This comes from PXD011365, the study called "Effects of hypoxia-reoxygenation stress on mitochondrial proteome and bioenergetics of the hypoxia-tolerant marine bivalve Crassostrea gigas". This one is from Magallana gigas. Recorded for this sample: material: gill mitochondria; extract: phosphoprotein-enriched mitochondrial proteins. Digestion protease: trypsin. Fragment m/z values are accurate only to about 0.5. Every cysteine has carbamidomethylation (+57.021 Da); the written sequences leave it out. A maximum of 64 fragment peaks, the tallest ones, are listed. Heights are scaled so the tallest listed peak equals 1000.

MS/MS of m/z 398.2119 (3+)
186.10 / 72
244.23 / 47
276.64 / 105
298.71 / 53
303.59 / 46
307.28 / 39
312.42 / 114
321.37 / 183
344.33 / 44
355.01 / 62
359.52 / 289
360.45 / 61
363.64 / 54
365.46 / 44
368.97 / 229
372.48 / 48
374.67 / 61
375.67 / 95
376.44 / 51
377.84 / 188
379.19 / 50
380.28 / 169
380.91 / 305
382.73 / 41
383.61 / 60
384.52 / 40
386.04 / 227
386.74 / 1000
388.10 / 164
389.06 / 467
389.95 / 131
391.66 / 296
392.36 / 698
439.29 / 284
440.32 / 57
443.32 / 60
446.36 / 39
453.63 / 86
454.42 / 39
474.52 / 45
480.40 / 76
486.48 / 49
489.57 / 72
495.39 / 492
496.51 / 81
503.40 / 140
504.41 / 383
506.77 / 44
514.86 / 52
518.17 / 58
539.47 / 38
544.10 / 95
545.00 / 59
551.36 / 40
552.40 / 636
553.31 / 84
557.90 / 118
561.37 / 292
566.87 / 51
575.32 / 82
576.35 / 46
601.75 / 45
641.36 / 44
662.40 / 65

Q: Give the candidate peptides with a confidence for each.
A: ANKEPTLYEK (99%)

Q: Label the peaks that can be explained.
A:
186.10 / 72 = b2
244.23 / 47 = ?
276.64 / 105 = ?
298.71 / 53 = ?
303.59 / 46 = ?
307.28 / 39 = ?
312.42 / 114 = b6-H2O++
321.37 / 183 = b6++
344.33 / 44 = ?
355.01 / 62 = ?
359.52 / 289 = ?
360.45 / 61 = ?
363.64 / 54 = ?
365.46 / 44 = ?
368.97 / 229 = ?
372.48 / 48 = ?
374.67 / 61 = ?
375.67 / 95 = y6++
376.44 / 51 = ?
377.84 / 188 = b7++
379.19 / 50 = ?
380.28 / 169 = ?
380.91 / 305 = ?
382.73 / 41 = ?
383.61 / 60 = ?
384.52 / 40 = ?
386.04 / 227 = ?
386.74 / 1000 = ?
388.10 / 164 = ?
389.06 / 467 = ?
389.95 / 131 = ?
391.66 / 296 = ?
392.36 / 698 = prec-H2O+++
439.29 / 284 = y3
440.32 / 57 = ?
443.32 / 60 = b4
446.36 / 39 = ?
453.63 / 86 = ?
454.42 / 39 = ?
474.52 / 45 = ?
480.40 / 76 = ?
486.48 / 49 = ?
489.57 / 72 = ?
495.39 / 492 = ?
496.51 / 81 = ?
503.40 / 140 = ?
504.41 / 383 = y8++
506.77 / 44 = ?
514.86 / 52 = ?
518.17 / 58 = ?
539.47 / 38 = ?
544.10 / 95 = ?
545.00 / 59 = ?
551.36 / 40 = ?
552.40 / 636 = y4
553.31 / 84 = y4 13C
557.90 / 118 = ?
561.37 / 292 = y9++
566.87 / 51 = ?
575.32 / 82 = ?
576.35 / 46 = ?
601.75 / 45 = ?
641.36 / 44 = b6
662.40 / 65 = ?

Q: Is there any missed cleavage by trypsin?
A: Yes; the enzyme missed 1, after K3.

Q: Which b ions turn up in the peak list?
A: b2, b4, b6 and b7.

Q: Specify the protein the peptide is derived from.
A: Large ribosomal subunit protein uL4m (A0A8W8HZB5), residues 50 to 59; number of other genes with the same peptide: 2.

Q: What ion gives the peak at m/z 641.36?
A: The peak at m/z 641.36 belongs to b6, i.e. the first 6 residues (ANKEPT), charge 1+.